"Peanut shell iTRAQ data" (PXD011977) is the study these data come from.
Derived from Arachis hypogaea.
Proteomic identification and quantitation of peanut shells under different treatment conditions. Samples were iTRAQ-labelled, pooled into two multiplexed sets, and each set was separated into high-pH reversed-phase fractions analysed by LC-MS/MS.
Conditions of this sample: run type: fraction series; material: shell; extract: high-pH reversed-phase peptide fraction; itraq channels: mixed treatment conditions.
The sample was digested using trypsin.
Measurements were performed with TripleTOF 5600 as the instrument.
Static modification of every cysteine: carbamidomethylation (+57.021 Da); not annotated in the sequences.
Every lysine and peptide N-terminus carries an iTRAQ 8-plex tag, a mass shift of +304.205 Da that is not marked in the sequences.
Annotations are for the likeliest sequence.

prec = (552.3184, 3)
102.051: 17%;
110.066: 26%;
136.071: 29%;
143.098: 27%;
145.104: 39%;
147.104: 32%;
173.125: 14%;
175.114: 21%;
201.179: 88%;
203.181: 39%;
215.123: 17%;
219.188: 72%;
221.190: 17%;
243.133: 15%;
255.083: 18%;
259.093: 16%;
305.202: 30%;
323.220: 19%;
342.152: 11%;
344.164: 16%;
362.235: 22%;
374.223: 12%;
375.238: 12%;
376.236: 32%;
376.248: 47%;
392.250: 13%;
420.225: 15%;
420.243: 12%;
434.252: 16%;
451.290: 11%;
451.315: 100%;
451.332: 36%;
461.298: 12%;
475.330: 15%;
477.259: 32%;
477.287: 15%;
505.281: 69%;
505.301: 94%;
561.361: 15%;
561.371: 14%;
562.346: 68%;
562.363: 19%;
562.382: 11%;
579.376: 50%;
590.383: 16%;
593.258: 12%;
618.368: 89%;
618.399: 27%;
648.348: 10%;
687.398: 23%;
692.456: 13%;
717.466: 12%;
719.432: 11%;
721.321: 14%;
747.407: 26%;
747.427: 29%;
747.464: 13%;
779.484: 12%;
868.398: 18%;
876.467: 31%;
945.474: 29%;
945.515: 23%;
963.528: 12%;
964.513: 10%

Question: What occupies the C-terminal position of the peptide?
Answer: K, that is, lysine.

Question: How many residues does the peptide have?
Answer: 9 residues in total.

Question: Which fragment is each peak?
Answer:
451.315: y1+ +K
579.376: y2+ +Q
692.456: y3+ +L
779.484: y4+ +S
376.248: b1+ +A
505.301: b2+ +E
618.368: b3+ +L
747.427: b4+ +E
876.467: b5+ +E
561.361: y2-H2O+
562.346: y2-NH3+
945.474: b6-H2O+
590.383: a3+

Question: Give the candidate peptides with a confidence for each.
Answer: AELEESLQK (0.99)

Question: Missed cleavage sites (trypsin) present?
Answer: Zero.